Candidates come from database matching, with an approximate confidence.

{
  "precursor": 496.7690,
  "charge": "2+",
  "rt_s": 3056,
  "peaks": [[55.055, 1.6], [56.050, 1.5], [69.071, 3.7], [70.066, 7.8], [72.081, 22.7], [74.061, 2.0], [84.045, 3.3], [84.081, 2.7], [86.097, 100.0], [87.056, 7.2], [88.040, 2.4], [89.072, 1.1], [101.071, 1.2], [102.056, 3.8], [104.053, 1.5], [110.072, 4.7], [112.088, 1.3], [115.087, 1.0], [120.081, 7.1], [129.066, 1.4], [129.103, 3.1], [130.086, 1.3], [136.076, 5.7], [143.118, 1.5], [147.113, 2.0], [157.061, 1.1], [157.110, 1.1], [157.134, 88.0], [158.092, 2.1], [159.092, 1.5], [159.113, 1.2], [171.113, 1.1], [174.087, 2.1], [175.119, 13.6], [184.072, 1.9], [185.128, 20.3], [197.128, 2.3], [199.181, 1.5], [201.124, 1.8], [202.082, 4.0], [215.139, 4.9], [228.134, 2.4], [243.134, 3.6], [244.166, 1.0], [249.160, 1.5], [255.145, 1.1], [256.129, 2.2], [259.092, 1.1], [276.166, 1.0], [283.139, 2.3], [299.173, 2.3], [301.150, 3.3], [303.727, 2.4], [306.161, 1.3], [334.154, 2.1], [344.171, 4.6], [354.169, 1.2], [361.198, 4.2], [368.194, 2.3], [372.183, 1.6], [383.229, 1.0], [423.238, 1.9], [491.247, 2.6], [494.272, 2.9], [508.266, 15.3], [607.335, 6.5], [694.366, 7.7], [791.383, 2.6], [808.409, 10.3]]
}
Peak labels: 72.081 -> imm(V) | 86.097 -> imm(L/I) | 87.056 -> imm(N) | 112.088 -> imm(R-17) | 120.081 -> imm(F) | 157.110 -> y1-18 | 157.134 -> a2 | 158.092 -> y1-17 | 159.092 -> imm(W) | 174.087 -> internal NS-28 | 175.119 -> y1 | 184.072 -> internal NS-18 | 185.128 -> b2 | 202.082 -> internal NS | 228.134 -> internal IN | 283.139 -> internal NSV-18 | 299.173 -> b3 | 301.150 -> internal NSV | 306.161 -> internal FW-28 | 334.154 -> internal FW | 344.171 -> y2-17 | 361.198 -> y2 | 368.194 -> b4-18 | 508.266 -> y3 | 607.335 -> y4 | 694.366 -> y5 | 791.383 -> y6-17 | 808.409 -> y6
Sequences that fit: {"AINSVFWR": "confident, 99%"}
Formula: C47H69N13O11
Calculated monoisotopic mass: 991.5240 Da
Share of listed intensity explained: 79%
Precursor neutral mass: 991.523 Da
Residues whose order the peaks leave open: A1-I2

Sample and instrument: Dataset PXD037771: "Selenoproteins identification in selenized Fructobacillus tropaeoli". Taxonomy: Fructobacillus tropaeoli. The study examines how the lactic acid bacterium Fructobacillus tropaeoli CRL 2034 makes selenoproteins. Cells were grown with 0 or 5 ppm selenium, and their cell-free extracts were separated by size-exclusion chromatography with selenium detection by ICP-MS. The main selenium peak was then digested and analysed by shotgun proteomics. Sample conditions: strain: CRL 2034; material: cell-free extract; medium: MRSf; time: 24 h growth; extract: size-exclusion chromatography selenium peak fraction, trypsin digest. Proteins were subjected to digestion with trypsin. Mass spectrometer Q Exactive HF, fragmentation HCD.